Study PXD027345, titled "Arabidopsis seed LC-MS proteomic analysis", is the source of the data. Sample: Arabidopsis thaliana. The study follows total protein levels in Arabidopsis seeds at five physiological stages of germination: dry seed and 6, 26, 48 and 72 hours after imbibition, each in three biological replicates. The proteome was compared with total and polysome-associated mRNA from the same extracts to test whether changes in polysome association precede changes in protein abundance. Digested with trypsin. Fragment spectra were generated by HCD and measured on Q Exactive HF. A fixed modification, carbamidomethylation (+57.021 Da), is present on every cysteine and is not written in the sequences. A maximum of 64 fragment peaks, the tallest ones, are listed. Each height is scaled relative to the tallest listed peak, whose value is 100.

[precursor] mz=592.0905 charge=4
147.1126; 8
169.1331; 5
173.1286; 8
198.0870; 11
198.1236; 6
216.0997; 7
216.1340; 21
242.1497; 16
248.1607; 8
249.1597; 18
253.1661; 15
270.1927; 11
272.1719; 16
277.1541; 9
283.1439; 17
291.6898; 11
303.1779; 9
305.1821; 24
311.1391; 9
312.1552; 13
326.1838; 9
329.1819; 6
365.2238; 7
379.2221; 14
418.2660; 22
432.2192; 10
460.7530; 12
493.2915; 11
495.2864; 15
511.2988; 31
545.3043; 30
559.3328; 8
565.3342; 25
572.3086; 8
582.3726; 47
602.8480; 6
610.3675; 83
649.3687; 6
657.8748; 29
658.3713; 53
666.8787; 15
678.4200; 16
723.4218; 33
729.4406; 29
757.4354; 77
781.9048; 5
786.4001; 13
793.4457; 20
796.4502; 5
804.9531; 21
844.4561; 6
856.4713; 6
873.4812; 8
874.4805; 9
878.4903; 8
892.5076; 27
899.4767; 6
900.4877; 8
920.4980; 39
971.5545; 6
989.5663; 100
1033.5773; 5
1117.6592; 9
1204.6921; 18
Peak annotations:
147.1126,y1
198.0870,int QS-H2O
198.1236,int SK-H2O
216.0997,int QS
216.1340,int SK
242.1497,int LQ
248.1607,y2
249.1597,int YL-CO
253.1661,b2-NH3
270.1927,b2
277.1541,int YL
283.1439,int FY-CO
305.1821,y3
311.1391,int FY
312.1552,int PVD
329.1819,int LQS
379.2221,b7²⁺
418.2660,y4
460.7530,b8²⁺
493.2915,b5-H2O
495.2864,y9²⁺
511.2988,b5
559.3328,y10²⁺
565.3342,y5
572.3086,int PVDIF
582.3726,a6
602.8480,y11²⁺
610.3675,b6
657.8748,y12-H2O²⁺
658.3713,y12-NH3²⁺
666.8787,y12²⁺
678.4200,y6
723.4218,y13²⁺
729.4406,a7
757.4354,b7
793.4457,y7
804.9531,y14²⁺
844.4561,b15²⁺
878.4903,y15²⁺
892.5076,y8
920.4980,b8
989.5663,y9
1033.5773,b9
1117.6592,y10
1204.6921,y11
Best match: LRPGSVFYLQSKPVDIFLGTK
Probability correct: 99%
Modifications: none
Formula: C112H177N27O29
Error: +5.2 ppm
Share of listed intensity explained: 85%
Cleavages seen: 17 of 20
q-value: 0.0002